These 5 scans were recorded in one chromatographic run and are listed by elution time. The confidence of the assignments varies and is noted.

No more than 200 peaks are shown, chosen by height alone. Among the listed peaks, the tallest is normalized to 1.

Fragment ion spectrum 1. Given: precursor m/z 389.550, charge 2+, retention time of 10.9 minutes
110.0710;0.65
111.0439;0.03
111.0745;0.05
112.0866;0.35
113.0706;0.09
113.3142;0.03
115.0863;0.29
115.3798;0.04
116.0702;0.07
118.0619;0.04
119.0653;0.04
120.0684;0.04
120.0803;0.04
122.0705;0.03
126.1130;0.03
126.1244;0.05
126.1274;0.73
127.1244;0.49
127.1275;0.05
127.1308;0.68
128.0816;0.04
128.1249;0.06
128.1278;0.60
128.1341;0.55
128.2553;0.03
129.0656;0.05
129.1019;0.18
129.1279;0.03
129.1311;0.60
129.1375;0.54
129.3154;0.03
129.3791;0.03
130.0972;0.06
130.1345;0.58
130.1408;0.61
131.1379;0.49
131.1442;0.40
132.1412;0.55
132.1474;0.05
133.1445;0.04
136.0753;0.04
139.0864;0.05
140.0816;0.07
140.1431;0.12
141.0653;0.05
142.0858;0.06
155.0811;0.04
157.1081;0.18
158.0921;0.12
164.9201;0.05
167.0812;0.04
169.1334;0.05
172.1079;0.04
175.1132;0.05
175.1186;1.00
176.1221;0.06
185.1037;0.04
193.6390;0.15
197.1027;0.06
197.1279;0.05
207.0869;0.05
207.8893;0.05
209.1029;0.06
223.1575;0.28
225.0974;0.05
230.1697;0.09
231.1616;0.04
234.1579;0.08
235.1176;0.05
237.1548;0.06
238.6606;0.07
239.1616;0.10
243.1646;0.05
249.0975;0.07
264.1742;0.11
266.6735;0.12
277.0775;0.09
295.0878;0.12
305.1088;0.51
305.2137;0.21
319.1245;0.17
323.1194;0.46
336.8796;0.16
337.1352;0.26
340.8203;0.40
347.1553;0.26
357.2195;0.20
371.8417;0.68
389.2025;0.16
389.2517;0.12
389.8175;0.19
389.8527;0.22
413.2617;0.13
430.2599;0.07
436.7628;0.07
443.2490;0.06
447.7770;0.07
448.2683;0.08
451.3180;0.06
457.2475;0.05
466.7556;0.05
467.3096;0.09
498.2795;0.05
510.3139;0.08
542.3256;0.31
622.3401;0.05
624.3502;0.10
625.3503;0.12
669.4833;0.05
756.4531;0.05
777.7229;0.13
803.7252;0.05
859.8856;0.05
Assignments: none made
Candidate sequences: unknown

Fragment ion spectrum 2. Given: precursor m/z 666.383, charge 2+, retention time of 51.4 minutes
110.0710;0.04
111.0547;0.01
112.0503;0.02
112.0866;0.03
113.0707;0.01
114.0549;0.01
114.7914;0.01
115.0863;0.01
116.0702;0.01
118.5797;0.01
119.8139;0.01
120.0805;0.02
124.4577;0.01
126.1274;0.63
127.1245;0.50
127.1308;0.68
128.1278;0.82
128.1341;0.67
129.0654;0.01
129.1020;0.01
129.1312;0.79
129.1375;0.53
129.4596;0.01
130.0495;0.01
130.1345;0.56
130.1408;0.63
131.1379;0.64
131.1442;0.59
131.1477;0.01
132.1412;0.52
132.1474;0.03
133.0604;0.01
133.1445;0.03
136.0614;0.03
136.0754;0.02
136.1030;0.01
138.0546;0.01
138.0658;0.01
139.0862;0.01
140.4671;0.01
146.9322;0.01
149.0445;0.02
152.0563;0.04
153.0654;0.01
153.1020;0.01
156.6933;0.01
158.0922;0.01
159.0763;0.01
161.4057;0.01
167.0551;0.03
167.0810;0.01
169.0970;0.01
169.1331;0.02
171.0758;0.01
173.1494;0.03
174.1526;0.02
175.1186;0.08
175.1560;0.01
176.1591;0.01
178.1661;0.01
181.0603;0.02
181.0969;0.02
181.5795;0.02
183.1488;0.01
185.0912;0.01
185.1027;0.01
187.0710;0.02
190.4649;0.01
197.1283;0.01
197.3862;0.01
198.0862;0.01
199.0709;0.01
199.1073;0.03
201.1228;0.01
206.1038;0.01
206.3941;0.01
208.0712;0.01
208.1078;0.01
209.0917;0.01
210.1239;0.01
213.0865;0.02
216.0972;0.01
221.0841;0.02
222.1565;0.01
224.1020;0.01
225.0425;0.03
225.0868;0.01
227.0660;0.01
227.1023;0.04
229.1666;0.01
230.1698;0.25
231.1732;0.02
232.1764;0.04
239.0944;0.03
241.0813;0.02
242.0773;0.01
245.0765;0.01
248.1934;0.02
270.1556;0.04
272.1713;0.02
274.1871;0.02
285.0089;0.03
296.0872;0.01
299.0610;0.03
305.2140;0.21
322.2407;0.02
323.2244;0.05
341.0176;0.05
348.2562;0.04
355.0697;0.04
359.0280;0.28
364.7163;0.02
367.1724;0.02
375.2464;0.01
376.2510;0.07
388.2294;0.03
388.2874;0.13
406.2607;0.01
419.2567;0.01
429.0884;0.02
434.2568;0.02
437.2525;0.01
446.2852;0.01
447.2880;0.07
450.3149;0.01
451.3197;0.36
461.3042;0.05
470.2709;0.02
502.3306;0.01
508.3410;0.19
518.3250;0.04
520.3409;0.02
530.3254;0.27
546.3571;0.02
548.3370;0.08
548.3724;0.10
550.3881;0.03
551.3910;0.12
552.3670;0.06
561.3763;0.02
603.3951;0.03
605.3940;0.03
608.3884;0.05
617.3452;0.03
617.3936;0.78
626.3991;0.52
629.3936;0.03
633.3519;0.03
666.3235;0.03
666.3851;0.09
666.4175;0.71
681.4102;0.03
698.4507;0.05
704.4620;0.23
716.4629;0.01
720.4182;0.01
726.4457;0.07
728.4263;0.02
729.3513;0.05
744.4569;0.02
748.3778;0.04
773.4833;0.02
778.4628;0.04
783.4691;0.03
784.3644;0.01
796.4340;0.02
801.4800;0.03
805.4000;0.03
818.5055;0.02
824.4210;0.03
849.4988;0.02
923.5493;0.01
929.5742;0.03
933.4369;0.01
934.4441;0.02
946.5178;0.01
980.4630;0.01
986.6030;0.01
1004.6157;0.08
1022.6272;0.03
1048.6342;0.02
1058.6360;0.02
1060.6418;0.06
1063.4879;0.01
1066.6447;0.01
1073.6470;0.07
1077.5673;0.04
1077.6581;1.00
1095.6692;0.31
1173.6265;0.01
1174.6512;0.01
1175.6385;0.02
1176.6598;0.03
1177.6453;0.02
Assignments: [(451.32, "y1 +K(tmtpro)"), (508.34, "y2 +G"), (605.39, "y3 +P"), (376.25, "b1 +(tmtpro)-A"), (447.29, "b2 +A"), (546.36, "b3 +V"), (824.42, "b5 +T(ph)P"), (629.39, "b4-H3PO4"), (726.45, "b5-H3PO4"), (783.47, "b6-H3PO4"), (348.26, "a1"), (796.43, "a5"), (617.39, "precursor-H3PO4^2"), (666.39, "precursor^2"), (305.21, "whole tag"), (126.13, "reporter"), (127.12, "reporter"), (127.13, "reporter"), (128.13, "reporter"), (128.13, "reporter"), (129.13, "reporter"), (129.14, "reporter"), (130.13, "reporter"), (130.14, "reporter"), (131.14, "reporter"), (131.14, "reporter"), (131.15, "reporter"), (132.14, "reporter"), (132.15, "reporter"), (133.14, "reporter")]
Candidate sequences:
1. (tmtpro)-AAVT(ph)PGK(tmtpro), likely

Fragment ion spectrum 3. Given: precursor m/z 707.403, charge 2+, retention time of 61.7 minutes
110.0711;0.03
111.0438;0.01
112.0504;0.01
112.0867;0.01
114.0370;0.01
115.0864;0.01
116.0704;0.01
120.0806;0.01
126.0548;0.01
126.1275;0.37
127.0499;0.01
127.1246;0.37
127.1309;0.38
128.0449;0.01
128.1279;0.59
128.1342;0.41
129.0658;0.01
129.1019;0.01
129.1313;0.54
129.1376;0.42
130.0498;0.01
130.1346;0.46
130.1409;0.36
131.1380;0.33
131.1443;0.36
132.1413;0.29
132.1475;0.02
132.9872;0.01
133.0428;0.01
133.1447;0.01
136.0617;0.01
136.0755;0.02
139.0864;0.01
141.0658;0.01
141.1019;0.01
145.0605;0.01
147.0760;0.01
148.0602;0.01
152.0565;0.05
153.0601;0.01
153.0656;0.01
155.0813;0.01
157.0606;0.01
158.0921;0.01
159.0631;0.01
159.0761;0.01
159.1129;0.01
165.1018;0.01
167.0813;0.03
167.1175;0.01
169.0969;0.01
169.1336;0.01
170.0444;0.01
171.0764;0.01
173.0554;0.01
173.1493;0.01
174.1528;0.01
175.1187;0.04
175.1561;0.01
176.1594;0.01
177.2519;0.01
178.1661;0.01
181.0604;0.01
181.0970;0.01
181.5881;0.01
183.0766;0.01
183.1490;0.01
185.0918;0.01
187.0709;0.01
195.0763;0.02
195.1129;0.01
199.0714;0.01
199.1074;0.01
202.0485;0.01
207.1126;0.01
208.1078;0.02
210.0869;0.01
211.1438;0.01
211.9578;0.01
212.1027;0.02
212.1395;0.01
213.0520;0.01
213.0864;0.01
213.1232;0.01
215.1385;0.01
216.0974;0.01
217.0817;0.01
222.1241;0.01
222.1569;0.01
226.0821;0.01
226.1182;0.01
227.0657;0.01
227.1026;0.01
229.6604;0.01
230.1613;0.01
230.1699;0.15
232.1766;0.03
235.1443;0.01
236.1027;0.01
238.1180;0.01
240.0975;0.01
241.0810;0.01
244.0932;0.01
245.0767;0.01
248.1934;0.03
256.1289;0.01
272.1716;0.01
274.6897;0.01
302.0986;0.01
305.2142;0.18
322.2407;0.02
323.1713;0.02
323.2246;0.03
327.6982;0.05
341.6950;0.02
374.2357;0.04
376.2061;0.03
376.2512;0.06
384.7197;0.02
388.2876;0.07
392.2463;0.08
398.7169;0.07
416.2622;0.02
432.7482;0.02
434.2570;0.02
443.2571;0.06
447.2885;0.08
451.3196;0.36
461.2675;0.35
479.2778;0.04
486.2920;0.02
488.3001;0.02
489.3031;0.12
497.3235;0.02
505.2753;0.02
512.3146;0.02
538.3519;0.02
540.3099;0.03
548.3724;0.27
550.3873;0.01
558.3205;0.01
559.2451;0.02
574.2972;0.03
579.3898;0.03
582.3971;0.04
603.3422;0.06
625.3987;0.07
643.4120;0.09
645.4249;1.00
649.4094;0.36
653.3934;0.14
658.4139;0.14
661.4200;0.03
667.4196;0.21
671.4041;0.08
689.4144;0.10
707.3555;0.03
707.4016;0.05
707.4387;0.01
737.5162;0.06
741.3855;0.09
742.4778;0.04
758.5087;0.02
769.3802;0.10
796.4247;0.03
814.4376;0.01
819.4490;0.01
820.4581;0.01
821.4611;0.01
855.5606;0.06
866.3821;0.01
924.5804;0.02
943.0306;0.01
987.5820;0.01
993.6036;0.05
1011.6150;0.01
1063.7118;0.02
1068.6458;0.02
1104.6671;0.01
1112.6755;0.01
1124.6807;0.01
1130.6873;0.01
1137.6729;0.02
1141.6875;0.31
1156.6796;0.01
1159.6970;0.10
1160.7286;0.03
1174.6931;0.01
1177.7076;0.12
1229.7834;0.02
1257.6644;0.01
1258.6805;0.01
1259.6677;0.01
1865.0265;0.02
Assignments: [(451.32, "y1 +K(tmtpro)"), (548.37, "y2 +P"), (645.42, "y3 +P"), (758.51, "y4 +L"), (855.56, "y5 +P"), (392.25, "b1 +(tmtpro)-S"), (559.25, "b2 +S(ph)"), (769.38, "b4 +PL"), (924.58, "y6-H3PO4"), (461.27, "b2-H3PO4"), (558.32, "b3-H3PO4"), (671.40, "b4-H3PO4"), (741.39, "a4"), (658.41, "precursor-H3PO4^2"), (707.40, "precursor^2"), (305.21, "whole tag"), (126.13, "reporter"), (127.12, "reporter"), (127.13, "reporter"), (128.13, "reporter"), (128.13, "reporter"), (129.13, "reporter"), (129.14, "reporter"), (130.13, "reporter"), (130.14, "reporter"), (131.14, "reporter"), (131.14, "reporter"), (132.14, "reporter"), (132.15, "reporter"), (133.14, "reporter")]
Candidate sequences:
1. (tmtpro)-SS(ph)PLPPK(tmtpro), probable
Calculated mass: 1412.7926 Da | Matched intensity: 65% | Cleavages seen: 6 of 6

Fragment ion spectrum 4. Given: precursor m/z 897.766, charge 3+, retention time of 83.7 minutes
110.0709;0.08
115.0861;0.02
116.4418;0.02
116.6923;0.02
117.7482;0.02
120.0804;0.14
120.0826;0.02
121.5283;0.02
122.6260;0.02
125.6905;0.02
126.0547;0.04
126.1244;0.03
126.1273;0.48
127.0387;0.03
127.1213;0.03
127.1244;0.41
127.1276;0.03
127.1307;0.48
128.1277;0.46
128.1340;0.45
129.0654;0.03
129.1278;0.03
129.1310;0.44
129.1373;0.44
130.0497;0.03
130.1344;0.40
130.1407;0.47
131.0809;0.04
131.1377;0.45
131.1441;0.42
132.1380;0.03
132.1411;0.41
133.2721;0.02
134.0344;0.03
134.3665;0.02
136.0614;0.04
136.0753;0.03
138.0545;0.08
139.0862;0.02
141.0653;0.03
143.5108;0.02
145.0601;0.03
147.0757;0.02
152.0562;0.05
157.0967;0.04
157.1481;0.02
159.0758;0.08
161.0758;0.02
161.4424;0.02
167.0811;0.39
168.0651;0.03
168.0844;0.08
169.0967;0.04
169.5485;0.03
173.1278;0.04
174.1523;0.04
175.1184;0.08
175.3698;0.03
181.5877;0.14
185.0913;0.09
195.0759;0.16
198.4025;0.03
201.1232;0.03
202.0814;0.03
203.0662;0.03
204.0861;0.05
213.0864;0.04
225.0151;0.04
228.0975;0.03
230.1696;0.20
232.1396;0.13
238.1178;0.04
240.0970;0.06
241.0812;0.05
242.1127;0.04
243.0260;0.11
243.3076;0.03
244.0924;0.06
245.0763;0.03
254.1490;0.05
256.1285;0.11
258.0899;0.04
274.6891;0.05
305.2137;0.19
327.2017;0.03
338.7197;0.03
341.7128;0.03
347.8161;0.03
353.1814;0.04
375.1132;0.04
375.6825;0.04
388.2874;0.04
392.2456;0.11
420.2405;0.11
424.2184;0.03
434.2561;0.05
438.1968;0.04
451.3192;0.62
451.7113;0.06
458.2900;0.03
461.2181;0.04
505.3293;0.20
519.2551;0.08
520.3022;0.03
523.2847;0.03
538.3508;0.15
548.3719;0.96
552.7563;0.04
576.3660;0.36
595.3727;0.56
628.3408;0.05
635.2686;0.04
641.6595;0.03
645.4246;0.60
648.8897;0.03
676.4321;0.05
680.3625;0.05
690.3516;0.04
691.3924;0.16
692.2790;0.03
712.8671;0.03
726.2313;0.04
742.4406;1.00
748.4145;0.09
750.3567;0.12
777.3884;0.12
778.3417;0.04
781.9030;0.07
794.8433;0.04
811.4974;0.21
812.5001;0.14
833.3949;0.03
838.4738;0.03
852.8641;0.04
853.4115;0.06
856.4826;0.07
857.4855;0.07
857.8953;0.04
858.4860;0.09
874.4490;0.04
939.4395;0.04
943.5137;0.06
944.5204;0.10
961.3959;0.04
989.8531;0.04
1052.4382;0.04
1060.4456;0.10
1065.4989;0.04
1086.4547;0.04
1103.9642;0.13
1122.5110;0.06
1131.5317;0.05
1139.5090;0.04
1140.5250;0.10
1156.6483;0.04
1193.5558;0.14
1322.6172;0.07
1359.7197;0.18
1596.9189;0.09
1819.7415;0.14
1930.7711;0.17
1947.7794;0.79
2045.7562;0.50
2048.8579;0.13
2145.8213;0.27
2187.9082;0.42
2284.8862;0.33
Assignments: none made
Candidate sequences: no confident match

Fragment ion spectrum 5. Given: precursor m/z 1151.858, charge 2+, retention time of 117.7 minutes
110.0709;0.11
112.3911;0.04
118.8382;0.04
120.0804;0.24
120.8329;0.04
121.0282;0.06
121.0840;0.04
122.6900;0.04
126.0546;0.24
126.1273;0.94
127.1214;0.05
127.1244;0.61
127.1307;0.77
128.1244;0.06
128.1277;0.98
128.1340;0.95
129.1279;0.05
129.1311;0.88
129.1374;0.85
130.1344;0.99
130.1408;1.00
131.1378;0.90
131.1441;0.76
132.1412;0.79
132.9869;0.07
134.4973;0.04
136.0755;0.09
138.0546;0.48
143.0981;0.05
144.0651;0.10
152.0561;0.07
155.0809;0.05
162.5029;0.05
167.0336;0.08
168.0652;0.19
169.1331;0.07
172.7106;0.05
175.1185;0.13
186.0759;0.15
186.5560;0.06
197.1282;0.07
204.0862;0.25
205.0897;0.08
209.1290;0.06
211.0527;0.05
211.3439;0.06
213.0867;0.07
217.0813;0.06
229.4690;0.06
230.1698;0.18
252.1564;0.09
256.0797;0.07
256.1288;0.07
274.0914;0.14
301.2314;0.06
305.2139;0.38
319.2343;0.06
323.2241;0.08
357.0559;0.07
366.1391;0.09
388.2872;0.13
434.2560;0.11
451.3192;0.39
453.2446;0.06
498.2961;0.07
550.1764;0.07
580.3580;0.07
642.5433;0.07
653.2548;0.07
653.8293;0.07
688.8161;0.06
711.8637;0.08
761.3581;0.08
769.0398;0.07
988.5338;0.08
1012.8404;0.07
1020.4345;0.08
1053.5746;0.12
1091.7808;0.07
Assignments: none made
Candidate sequences: no confident match

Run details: The sample comes from Mus musculus. Experimental condition: material: chondrocytes; extract: phosphopeptide enriched (Fe-NTA); fraction: 11. The digesting enzyme was trypsin. Spectra were acquired on Orbitrap Fusion Lumos.